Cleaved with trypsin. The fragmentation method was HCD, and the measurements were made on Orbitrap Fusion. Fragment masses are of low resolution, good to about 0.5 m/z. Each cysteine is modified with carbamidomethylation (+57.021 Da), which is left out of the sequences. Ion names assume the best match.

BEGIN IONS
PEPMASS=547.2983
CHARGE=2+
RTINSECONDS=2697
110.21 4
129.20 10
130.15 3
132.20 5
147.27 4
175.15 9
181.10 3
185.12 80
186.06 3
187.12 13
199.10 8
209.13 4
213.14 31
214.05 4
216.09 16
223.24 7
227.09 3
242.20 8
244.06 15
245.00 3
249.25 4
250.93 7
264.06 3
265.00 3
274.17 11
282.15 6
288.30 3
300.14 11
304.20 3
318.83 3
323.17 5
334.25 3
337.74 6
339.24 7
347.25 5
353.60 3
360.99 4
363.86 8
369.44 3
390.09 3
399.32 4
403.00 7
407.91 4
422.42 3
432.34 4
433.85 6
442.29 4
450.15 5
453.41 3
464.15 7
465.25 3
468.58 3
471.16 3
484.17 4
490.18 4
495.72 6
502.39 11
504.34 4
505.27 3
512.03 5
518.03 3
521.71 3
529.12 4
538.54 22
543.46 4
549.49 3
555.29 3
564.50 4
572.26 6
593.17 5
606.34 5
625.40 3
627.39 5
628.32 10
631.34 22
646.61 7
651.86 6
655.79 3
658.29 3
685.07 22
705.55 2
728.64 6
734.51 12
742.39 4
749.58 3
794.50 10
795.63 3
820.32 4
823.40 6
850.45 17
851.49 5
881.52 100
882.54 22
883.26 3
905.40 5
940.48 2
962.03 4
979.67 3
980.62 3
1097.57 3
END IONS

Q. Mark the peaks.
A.
- y1, 175.15
- a2, 185.12
- b2, 213.14
- y2, 274.17
- b3-H2O, 282.15
- b3, 300.14
- y4, 502.39
- precursor-H2O^2, 538.54
- y5, 631.34
- y6, 794.50
- y6 isotope, 795.63
- b7, 820.32
- y7, 881.52
- y7 isotope, 882.54

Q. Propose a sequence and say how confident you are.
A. LVSYEVEVR
Confidence: 99%

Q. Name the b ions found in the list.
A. b2, b3 and b7.